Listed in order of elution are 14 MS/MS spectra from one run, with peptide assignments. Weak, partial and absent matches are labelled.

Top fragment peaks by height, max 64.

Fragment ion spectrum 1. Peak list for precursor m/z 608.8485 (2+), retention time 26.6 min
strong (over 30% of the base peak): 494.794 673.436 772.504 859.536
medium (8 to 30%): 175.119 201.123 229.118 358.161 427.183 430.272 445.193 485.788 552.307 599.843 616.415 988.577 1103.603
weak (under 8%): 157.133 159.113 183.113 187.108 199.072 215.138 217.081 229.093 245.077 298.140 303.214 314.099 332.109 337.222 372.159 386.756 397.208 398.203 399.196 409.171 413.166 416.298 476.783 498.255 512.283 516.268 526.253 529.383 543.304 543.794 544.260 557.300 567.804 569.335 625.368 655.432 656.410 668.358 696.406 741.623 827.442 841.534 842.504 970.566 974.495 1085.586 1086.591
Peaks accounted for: -
ID: unidentified
Some peaks fit a peptide that may have been co-isolated: LNESVGSILKR [z=2] - y1 175.119, y2 303.214, y3 416.298, y4 529.383, y5 616.415, y6 673.436, y7 772.504, y8 859.536, y9 988.577

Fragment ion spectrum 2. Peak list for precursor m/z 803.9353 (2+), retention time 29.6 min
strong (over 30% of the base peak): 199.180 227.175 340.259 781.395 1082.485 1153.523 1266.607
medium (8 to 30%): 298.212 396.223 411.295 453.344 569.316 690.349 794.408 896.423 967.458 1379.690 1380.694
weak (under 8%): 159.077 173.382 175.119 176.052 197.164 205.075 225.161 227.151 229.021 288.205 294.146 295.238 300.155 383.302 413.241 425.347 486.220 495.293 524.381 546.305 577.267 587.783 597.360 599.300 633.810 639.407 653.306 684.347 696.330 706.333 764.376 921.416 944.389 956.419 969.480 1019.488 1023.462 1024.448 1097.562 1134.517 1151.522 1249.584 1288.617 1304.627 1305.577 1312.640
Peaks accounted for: -
ID: unidentified
Some peaks fit a peptide that may have been co-isolated: IIILADADPDGSHIR [z=2] - y1 175.119, b2 227.175, y2 288.205, b3 340.259, b4 453.344, b5 524.381, y5 569.316, b6 639.407, y6 684.347, y7 781.395, y8 896.423, y9 967.458, y10 1082.485, y11 1153.523, y12 1266.607, y13 1379.690

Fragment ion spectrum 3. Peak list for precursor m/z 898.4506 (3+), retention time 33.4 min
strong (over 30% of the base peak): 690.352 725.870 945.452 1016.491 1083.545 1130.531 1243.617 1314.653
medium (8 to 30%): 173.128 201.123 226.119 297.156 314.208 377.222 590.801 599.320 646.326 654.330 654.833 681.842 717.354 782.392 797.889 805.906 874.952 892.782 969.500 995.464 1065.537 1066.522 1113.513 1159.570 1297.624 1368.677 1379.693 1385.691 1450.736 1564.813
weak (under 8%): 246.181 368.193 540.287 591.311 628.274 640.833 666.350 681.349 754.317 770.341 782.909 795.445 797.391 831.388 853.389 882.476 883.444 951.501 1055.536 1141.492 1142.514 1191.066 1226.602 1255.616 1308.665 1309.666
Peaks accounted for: -
ID: unidentified

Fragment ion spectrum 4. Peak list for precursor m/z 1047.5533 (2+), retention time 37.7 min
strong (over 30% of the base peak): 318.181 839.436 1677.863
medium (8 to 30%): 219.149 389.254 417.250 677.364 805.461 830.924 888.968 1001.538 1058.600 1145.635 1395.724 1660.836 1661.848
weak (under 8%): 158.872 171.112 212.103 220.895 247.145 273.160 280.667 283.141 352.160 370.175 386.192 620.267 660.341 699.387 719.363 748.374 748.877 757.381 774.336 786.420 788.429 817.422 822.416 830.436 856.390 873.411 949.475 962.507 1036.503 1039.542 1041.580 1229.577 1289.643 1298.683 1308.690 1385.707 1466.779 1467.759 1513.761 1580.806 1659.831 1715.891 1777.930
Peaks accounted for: -
ID: no confident match

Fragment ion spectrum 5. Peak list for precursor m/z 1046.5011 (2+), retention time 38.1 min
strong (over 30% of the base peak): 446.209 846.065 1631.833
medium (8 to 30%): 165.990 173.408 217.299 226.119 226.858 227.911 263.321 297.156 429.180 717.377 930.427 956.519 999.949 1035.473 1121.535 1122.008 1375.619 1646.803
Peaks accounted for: -
ID: unknown

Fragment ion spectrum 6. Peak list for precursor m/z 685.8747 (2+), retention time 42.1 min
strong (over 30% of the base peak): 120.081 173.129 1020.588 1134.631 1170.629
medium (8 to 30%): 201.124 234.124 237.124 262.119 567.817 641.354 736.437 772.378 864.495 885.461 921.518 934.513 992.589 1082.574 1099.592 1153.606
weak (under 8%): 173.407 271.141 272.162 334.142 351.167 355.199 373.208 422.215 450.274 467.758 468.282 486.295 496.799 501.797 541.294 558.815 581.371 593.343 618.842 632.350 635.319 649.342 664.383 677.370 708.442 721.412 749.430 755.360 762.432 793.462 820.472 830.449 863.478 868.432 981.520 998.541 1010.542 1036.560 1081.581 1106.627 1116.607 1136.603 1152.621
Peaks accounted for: -
ID: unknown

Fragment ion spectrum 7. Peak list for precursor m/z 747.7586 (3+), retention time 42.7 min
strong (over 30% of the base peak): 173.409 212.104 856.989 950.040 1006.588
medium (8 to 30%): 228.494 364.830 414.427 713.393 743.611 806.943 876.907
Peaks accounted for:
| m/z | ion |
|---|---|
| 856.989 | y16++ |
| 950.040 | y18++ +SV |
| 1006.588 | y19++ +I |
| 212.104 | b3-H2O |
ID: ASAISVTVLNVIEGPVFRPGSK
Reliability: 60%

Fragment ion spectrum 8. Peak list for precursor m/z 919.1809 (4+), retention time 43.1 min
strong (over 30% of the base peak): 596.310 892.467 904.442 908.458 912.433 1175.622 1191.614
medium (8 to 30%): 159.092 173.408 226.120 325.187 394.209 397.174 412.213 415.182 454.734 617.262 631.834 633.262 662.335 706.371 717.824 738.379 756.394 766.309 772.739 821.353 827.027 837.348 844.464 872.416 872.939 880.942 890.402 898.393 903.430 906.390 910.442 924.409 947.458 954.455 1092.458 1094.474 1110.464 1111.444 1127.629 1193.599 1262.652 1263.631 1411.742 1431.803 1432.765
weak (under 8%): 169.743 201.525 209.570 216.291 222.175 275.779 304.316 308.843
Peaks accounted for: -
ID: unidentified

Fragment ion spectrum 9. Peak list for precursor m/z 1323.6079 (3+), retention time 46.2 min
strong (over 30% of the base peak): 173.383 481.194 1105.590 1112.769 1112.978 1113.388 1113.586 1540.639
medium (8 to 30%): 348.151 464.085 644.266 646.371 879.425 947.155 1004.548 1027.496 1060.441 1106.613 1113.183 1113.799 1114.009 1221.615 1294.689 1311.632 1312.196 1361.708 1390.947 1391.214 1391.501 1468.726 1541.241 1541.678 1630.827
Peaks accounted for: -
ID: not identified

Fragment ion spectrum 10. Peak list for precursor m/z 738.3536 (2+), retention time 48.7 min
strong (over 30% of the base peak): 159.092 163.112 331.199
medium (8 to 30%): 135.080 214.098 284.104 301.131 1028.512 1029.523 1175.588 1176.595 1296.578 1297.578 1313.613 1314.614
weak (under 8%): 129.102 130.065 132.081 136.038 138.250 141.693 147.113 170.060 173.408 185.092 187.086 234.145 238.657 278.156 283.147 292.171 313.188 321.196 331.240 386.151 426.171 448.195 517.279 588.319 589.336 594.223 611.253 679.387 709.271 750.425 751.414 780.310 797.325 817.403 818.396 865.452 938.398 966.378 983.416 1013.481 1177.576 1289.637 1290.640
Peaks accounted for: -
ID: unassigned

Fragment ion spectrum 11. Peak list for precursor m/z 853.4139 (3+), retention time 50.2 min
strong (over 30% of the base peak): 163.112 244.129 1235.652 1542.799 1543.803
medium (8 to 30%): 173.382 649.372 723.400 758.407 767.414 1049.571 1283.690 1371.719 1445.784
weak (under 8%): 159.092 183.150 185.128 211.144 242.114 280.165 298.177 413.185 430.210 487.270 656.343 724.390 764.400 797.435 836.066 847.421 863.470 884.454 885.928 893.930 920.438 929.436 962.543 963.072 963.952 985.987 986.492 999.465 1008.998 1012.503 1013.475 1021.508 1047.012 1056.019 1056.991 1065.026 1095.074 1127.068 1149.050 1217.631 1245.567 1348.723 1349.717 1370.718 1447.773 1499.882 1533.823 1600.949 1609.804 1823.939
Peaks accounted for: -
ID: no reliable match

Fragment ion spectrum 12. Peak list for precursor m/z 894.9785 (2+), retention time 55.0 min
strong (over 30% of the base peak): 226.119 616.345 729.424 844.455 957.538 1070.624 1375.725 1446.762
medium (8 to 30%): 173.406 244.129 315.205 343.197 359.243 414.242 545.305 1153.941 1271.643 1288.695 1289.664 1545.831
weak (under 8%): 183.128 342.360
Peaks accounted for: -
ID: no confident match

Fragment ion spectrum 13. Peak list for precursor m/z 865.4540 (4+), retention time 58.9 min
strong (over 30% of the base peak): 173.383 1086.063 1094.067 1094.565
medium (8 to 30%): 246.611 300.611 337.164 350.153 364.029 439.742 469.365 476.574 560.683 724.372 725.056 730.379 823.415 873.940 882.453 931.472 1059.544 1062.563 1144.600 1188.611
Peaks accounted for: -
ID: no peptide assigned

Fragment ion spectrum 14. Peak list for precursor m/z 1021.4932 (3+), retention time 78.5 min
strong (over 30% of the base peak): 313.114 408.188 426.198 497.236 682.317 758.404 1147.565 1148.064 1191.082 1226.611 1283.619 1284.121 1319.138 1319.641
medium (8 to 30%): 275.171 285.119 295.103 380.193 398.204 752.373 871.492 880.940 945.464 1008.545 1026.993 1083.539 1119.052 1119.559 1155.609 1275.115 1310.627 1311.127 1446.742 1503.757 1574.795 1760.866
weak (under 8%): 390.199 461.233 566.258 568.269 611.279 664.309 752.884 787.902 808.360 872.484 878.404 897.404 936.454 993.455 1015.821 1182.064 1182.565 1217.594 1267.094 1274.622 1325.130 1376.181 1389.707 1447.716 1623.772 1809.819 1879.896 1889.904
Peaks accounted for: -
ID: no confident match

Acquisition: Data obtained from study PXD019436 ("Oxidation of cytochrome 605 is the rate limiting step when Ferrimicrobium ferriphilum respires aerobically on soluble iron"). The analysed material came from Ferrimicrobium acidiphilum DSM 19497. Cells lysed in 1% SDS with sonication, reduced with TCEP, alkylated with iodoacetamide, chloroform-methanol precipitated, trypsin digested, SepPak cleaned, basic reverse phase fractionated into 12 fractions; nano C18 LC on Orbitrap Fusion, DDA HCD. Recorded for this sample: strain: DSM 19497; material: cells. The digestion used trypsin. Note that the data were acquired on Orbitrap Fusion with HCD fragmentation.